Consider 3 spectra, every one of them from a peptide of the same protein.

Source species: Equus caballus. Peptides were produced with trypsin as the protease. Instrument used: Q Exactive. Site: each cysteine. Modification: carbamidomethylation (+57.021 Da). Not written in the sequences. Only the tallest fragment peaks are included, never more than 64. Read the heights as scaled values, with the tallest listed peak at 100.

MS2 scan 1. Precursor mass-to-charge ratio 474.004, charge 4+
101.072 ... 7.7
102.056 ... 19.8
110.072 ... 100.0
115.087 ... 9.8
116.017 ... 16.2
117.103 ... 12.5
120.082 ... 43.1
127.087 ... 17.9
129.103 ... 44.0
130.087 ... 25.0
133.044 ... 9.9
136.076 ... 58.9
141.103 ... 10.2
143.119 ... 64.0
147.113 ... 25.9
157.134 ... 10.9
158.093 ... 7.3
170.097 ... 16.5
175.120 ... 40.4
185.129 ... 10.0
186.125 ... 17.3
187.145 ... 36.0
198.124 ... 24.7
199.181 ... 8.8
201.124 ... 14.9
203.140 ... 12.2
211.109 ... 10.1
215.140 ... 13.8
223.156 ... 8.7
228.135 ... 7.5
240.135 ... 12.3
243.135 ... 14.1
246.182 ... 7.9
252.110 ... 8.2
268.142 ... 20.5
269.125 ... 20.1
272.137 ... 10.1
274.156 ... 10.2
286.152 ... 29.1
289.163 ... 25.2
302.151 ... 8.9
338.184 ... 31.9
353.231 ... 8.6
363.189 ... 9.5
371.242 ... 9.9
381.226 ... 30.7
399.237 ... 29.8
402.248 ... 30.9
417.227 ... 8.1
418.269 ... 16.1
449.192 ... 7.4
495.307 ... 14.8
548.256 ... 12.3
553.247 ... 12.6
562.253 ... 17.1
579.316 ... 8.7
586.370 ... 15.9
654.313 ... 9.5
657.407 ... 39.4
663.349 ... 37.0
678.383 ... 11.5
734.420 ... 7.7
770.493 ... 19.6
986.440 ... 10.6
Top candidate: ERLPCSENHLALALNR - firm, 99%
Peak labels: 102.056 a_1 | 110.072 imm. H | 133.044 imm. C(cam) | 157.134 internal-LA-CO | 158.093 y_1-NH3 | 175.120 y_1 | 185.129 internal-LA | 228.135 internal-LN | 240.135 b_4-NH3 2+ | 252.110 internal-NH | 268.142 b_2-H2O | 269.125 b_2-NH3 | 272.137 y_2-NH3 | 286.152 b_2 | 289.163 y_2 | 371.242 a_3 | 381.226 b_3-H2O | 399.237 b_3 | 402.248 y_3 | 553.247 b_9-H2O 2+ | 562.253 b_9 2+ | 586.370 y_5 | 654.313 b_11 2+ | 657.407 y_6 | 770.493 y_7 | 986.440 b_8

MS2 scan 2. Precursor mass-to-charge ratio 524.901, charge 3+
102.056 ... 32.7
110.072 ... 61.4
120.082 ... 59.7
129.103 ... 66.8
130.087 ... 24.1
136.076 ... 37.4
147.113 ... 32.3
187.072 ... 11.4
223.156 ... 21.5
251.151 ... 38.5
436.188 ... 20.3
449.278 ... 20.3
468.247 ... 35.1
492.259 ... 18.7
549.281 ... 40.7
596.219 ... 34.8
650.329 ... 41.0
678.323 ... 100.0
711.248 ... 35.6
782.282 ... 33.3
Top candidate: RATYGELADCCEK - firm, 99%
Peak labels: 102.056 imm. E | 129.103 y_1-H2O | 130.087 y_1-NH3 | 136.076 imm. Y | 147.113 y_1 | 187.072 internal-GE | 436.188 y_3 | 492.259 b_4 | 549.281 b_5 | 596.219 y_4 | 650.329 a_6 | 678.323 b_6 | 711.248 y_5 | 782.282 y_6

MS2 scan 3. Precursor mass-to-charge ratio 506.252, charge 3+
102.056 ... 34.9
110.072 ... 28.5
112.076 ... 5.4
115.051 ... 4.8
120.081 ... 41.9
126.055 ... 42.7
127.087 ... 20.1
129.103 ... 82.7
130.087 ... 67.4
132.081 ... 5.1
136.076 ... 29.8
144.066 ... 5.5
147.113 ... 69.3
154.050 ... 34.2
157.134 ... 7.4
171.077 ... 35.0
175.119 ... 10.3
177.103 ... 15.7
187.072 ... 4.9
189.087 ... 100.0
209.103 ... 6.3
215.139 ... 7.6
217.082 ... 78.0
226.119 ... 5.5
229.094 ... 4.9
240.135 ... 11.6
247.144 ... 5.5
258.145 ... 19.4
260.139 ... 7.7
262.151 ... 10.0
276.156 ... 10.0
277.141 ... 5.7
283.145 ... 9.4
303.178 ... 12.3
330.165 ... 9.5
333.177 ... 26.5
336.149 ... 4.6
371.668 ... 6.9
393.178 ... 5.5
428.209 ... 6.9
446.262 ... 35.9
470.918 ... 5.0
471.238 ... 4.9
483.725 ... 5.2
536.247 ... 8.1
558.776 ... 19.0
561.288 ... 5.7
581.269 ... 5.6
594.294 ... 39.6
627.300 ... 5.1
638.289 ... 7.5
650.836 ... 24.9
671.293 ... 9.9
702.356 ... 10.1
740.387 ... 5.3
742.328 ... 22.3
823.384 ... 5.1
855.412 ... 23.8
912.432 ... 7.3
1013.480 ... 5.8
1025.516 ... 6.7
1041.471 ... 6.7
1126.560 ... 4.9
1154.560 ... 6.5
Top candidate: SEIAHRFN(deam)DLGEK - good, 95%
Peak labels: 102.056 imm. E | 110.072 imm. H | 120.081 imm. F | 129.103 y_1-H2O | 130.087 y_1-NH3 | 147.113 y_1 | 187.072 internal-GE | 189.087 a_2 | 209.103 internal-AH | 217.082 b_2 | 258.145 y_2-H2O | 276.156 y_2 | 330.165 b_3 | 333.177 y_3 | 446.262 y_4 | 536.247 b_9 2+ | 558.776 y_9 2+ | 561.288 y_5 | 594.294 y_10 2+ | 650.836 y_11 2+ | 823.384 y_7

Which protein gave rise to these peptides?
Albumin (ALB, P35747).

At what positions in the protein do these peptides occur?
SEIAHRFNDLGEK (29-41), RATYGELADCCEK (105-117), ERLPCSENHLALALNR (467-482).

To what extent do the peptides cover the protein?
That is 42 of 607 residues, so 7%.